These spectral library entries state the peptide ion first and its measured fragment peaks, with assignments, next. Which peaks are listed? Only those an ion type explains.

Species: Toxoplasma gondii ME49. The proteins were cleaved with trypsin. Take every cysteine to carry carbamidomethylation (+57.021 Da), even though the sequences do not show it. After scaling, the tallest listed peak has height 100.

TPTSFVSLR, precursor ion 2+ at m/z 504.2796
171.113 41 a2
175.119 81 y1
199.108 57 b2
375.235 59 y3
453.756 67 y8++
474.303 32 y4
495.273 53 parent-H2O++
621.372 58 y5
708.403 89 y6
809.451 100 y7
Assignment confidence: 99%